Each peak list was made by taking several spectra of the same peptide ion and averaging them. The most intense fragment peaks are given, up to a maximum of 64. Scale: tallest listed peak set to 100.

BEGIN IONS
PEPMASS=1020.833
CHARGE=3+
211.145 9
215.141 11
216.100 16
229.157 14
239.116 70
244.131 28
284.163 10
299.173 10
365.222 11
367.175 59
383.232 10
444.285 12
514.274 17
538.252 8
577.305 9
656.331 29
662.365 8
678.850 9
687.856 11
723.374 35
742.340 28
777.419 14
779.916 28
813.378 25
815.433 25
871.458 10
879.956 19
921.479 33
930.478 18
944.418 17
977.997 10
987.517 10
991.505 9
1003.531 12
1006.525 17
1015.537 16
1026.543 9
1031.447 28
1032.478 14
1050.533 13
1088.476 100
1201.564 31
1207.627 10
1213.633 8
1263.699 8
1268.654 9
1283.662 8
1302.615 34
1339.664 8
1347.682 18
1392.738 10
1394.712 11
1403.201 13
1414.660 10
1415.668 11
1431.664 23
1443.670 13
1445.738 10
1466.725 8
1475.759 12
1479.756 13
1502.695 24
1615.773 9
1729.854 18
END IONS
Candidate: THQPFGLLHGGASAALAETLGSMAGFMMTR (confidence 99%)
PTMs: none; Calculated monoisotopic mass: 3059.4780 Da; Backbone bonds with an ion: 14 of 29; Protein match: Proofreading thioesterase EntH (entH, P0A8Y8); Protein positions: 46-75; Order not fixed by the main ion series: T1-H2, P4-A14, G25-F26, M27-R30
Annotation: internal-TL = 215.141, internal-GAS = 216.100, b(2) = 239.116, b(3) = 367.175, y(4) = 538.252, b(14)-H2O++ = 678.850, b(14)++ = 687.856, b(15)++ = 723.374, y(6) = 742.340, b(16)++ = 779.916, y(7) = 813.378, b(17)++ = 815.433, b(18)++ = 879.956, b(19)-H2O++ = 921.479, b(19)++ = 930.478, y(8) = 944.418, b(21)-H2O++ = 1006.525, b(21)++ = 1015.537, y(9) = 1031.447, b(22)-NH3++ = 1050.533, y(10) = 1088.476, y(11) = 1201.564, y(12) = 1302.615, y(27)++ = 1347.682, y(28)-NH3++ = 1403.201, y(13) = 1431.664, b(15) = 1445.738, y(14) = 1502.695, y(15) = 1615.773

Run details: The sample material stems from Escherichia coli. Fragmented using HCD.